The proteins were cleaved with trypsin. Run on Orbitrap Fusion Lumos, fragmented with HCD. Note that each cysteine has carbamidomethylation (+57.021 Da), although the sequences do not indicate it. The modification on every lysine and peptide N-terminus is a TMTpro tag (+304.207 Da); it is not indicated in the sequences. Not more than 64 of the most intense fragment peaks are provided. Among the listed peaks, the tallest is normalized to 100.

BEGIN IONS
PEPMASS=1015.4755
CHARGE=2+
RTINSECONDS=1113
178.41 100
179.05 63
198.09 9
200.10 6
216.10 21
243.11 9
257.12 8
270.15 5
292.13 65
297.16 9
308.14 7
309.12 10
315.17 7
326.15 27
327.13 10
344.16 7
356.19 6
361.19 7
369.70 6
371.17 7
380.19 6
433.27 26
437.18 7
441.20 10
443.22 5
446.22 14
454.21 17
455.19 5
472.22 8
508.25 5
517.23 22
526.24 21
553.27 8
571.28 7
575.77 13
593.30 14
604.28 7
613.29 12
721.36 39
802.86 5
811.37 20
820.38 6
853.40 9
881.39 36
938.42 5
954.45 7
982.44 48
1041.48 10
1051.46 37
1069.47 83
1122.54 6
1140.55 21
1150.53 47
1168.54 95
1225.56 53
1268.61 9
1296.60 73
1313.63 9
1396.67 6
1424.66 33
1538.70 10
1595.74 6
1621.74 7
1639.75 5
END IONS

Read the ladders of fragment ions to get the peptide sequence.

The precursor ion (m/z 1015.4755, charge 2+) has a neutral mass of 2028.936 Da.

b ions in order from the N-terminus, measured from a proton (1.007):
b1 433.27: +432.26 = Q with the terminal +304.21
b2 593.30: +160.03 = C(+57.02)
b3 721.36: +128.06 = Q
b4 881.39: +160.03 = C(+57.02)
b5 982.44: +101.05 = T
b6 1069.47: +87.03 = S
b7 1168.54: +99.07 = V
b8 1225.56: +57.02 = G
b9 1296.60: +71.04 = A
b10 1424.66: +128.06 = Q
b11 1538.70: +114.04 = N
b12 1639.75: +101.05 = T
End of the b ladder to MH+ - H2O: 372.18 = a gap, not read here

Result: QCQCTSVGAQNT[372.18], incomplete where a mass is shown.

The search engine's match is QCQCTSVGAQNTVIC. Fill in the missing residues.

372.18: VIC[+57.0215], 372.183 by calculation
Its calculated mass is 2028.935 Da, and the precursor gives 2028.936.

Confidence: near certain
Assignments: 179.05 = y1; 292.13 = y2; 433.27 = b1; 593.30 = b2; 721.36 = b3; 881.39 = b4; 982.44 = b5; 1069.47 = b6; 1168.54 = b7; 1225.56 = b8; 1296.60 = b9; 1424.66 = b10; 1538.70 = b11; 1639.75 = b12; 1051.46 = b6-18; 1150.53 = b7-18; 1621.74 = b12-18; 853.40 = a4; 954.45 = a5; 1041.48 = a6; 1140.55 = a7; 1268.61 = a9; 1396.67 = a10; 198.09 = internal-NT-18; 200.10 = internal-AQ; 216.10 = internal-NT; 243.11 = internal-QN; 257.12 = internal-GAQ; 297.16 = internal-NTV-18; 315.17 = internal-NTV; 326.15 = internal-QNT-18; 344.16 = internal-QNT; 356.19 = internal-VGAQ; 371.17 = internal-GAQN; 443.22 = internal-QNTV